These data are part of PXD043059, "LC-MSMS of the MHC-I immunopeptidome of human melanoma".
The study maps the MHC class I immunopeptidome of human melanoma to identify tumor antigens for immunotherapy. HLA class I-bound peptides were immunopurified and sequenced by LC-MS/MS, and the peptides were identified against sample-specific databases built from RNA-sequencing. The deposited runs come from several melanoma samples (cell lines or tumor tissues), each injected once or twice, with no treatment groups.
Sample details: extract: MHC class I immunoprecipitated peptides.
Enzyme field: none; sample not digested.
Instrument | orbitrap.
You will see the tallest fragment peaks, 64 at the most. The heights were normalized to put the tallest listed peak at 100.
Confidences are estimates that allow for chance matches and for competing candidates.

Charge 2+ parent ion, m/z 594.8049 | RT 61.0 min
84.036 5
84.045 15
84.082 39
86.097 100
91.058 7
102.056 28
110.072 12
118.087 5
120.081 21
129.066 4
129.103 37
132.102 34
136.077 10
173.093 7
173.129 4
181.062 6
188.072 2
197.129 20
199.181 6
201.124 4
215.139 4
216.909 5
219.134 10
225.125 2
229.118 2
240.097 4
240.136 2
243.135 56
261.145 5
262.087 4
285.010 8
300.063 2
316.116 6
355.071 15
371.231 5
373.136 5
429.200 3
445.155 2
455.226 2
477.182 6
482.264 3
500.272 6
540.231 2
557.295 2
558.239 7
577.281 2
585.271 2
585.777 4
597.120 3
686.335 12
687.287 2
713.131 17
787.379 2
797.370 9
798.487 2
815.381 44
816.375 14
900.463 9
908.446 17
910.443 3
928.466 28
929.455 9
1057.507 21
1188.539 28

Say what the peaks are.
132.102,y1 +I
261.145,y2 +E
371.231,b3 +KEI
500.272,b4 +E
557.295,b5 +G
686.335,b6 +E
815.381,b7 +E
928.466,b8 +I
1057.507,b9 +E
243.135,y2-H2O
240.136,b2-H2O
482.264,b4-H2O
797.370,b7-H2O
316.116,int. EGE
429.200,int. EIEG
445.155,int. EGEE
84.045,Imm-E-H2O
84.082,Imm-K-NH3
86.097,Imm-L/I
102.056,Imm-E

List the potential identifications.
- KEIEGEEIEI	high

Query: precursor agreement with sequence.
From the calculated m/z, 594.8034, an error of +2.6 ppm follows.